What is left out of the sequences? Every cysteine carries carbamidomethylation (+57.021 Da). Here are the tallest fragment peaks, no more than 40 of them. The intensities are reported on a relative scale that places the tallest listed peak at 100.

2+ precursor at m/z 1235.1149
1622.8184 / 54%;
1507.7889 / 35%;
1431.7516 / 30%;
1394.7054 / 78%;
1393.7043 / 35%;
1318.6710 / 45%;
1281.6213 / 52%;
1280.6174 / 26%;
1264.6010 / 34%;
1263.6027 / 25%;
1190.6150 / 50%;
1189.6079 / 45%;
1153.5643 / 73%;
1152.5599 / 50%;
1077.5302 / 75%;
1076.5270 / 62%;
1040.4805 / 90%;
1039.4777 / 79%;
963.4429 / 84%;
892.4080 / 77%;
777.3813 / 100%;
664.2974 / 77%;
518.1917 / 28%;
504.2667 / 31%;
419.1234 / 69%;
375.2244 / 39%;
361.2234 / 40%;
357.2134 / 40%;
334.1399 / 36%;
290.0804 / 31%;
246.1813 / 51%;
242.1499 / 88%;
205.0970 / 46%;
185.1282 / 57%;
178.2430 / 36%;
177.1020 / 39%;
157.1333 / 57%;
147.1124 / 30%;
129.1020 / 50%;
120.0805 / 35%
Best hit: AIGFESDKDILQIFDLCEEVK (confidence 0.99)
Chemical formula: C110H173N25O37S | Calculated monoisotopic mass: 2468.2145 Da | Precursor error: +0.3 ppm | Matched intensity: 79% | Cleavages seen: 14 of 20 | Protein: DNA-directed RNA polymerase (rpoB, K4LMZ7) | Position in protein: 195-215 | Species: Prevotella intermedia | Order not shown by the fragments: A1-I2, F4-D9
What each peak is:
120.0805	Imm-F
129.1020	y1-H2O
147.1124	y1
157.1333	a2
177.1020	int(GF-CO)
185.1282	b2
205.0970	int(GF)
242.1499	b3
246.1813	y2
290.0804	int(CE)
334.1399	int(GFE)
357.2134	y3-H2O
375.2244	y3
419.1234	int(CEE)
504.2667	y4
518.1917	int(DLCE)
664.2974	y5
777.3813	y6
892.4080	y7
963.4429	b9
1039.4777	y8
1040.4805	y8 13C
1076.5270	b10
1077.5302	b10 13C
1152.5599	y9
1189.6079	b11
1190.6150	b11 13C
1263.6027	y10-NH3
1264.6010	y10-NH3 13C
1280.6174	y10
1393.7043	y11

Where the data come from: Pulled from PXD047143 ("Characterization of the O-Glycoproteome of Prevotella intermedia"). The sample analysed here came from Prevotella intermedia ATCC 25611 = DSM 20706. Sample details: strain: ATCC 25611. For digestion, trypsin was used. Instrument used: Orbitrap Fusion Lumos. Fragmentation used: HCD.